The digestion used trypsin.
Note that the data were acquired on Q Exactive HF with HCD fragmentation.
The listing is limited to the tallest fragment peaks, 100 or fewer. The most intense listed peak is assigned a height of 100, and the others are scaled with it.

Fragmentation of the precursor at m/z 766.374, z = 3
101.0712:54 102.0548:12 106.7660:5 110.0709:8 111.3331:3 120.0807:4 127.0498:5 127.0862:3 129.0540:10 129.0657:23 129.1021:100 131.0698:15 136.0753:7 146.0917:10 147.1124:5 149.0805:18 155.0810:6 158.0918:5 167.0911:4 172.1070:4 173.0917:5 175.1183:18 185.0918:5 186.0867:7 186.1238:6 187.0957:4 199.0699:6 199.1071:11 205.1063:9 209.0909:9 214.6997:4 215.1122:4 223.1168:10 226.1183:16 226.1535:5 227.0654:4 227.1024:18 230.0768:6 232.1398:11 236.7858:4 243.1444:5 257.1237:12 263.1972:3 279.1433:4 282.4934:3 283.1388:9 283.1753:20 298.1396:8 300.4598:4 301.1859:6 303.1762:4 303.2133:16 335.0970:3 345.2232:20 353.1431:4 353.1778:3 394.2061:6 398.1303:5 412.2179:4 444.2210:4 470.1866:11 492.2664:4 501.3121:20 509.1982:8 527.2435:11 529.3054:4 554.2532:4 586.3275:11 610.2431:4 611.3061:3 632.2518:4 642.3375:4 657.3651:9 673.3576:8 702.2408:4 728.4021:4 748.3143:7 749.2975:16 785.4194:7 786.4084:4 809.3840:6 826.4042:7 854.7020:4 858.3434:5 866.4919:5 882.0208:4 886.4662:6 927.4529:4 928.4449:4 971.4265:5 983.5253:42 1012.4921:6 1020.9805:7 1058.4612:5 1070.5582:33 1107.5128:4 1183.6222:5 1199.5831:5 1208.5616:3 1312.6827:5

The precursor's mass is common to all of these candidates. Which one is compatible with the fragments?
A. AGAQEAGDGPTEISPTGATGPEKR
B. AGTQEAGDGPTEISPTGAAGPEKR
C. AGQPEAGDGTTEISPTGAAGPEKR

Which one? C, AGQPEAGDGTTEISPTGAAGPEKR. b and y ions matched to peaks: 5 for A, 14 for B and 18 for C.

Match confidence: 99%
Annotated peaks: 101.0712 [a2], 102.0548 [immonium E], 129.0657 [b2], 158.0918 [y1-NH3], 175.1183 [y1], 226.1183 [internal AGP], 230.0768 [internal GDG], 257.1237 [b3], 283.1388 [internal GQP], 298.1396 [internal PEA], 303.2133 [y2], 412.2179 [internal GPEK], 470.1866 [internal PEAGD], 492.2664 [y10^2], 529.3054 [y4], 554.2532 [b6], 586.3275 [y5], 657.3651 [y6], 728.4021 [y7], 785.4194 [y8], 786.4084 [y16^2], 886.4662 [y9], 983.5253 [y10], 1012.4921 [y21-NH3^2], 1020.9805 [y21^2], 1070.5582 [y11], 1183.6222 [y12], 1312.6827 [y13]